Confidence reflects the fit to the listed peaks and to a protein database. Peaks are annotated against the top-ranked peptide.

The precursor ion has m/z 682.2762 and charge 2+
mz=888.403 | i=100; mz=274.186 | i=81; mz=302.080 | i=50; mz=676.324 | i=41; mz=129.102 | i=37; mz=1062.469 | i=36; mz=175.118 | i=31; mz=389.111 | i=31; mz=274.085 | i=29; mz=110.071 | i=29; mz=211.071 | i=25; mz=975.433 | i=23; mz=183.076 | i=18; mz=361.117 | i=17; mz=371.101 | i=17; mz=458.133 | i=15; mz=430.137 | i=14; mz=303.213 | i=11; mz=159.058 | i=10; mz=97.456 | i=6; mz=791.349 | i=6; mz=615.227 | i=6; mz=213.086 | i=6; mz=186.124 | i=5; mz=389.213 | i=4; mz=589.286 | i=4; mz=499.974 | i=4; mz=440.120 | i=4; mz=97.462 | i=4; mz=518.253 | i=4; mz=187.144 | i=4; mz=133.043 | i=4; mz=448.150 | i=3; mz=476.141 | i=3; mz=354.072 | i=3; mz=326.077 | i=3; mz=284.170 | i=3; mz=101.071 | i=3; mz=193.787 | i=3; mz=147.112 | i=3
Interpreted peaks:
m/z 175.118: y1 +R
m/z 274.186: y2 +V
m/z 389.213: y3 +D
m/z 518.253: y4 +E
m/z 589.286: y5 +A
m/z 676.324: y6 +S
m/z 791.349: y7 +D
m/z 888.403: y8 +P
m/z 975.433: y9 +S
m/z 1062.469: y10 +S
m/z 302.080: b2 +[+26.0157]-C[+57.0215]D
m/z 389.111: b3 +S
m/z 476.141: b4 +S
m/z 371.101: b3-H2O
m/z 458.133: b4-H2O
m/z 159.058: a1
m/z 274.085: a2
m/z 361.117: a3
m/z 448.150: a4
m/z 213.086: internal PD
m/z 615.227: internal PDSAED
m/z 133.043: immonium C(cam)
Interpretation: [+26.0157]-C[+57.0215]DSSPDSAEDVR
Confidence: 0.90
Calculated mass: 1362.5358 Da
Mass error: +1.5 ppm
Protein match: Alpha-2-HS-glycoprotein (AHSG, P12763)
Position in protein: 132-143
Protein's organism: Bos taurus
Precursor neutral mass: 1362.538 Da
Order taken from the database: C1-D2

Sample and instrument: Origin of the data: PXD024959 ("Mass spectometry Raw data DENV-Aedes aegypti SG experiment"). The study's record names Aedes aegypti and Dengue virus. The peptides result from digestion with trypsin.